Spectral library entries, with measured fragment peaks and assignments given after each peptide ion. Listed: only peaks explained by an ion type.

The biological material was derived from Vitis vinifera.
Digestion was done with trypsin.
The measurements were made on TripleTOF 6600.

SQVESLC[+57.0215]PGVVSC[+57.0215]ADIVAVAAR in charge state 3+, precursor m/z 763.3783
133.045 | 231 imm. C(cam),
155.080 | 272 int(PG),
171.114 | 111 int(VA),
216.097 | 864 b2,
229.129 | 111 y2-NH3,
246.154 | 179 y2,
248.074 | 146 int(SC[+57.0215]),
286.178 | 111 int(VVS),
300.172 | 196 y3-NH3,
315.111 | 146 int(C[+57.0215]PG),
315.165 | 387 b3,
317.190 | 249 y3,
347.102 | 111 int(C[+57.0215]AD),
353.222 | 111 int(PGVV),
416.263 | 428 y4,
444.210 | 146 b4,
487.300 | 685 y5,
586.366 | 990 y6,
626.311 | 483 b6-H2O,
699.450 | 351 y7,
742.901 | 249 y15^2,
786.341 | 360 b7-H2O,
804.357 | 308 b7,
814.484 | 788 y8,
885.517 | 551 y9,
886.533 | 231 y9+i,
958.427 | 164 b9,
1045.546 | 688 y10,
1046.534 | 146 y10+i,
1057.506 | 211 b10,
1132.566 | 999 y11,
1231.653 | 562 y12,
1484.799 | 182 y15
Match confidence: 90%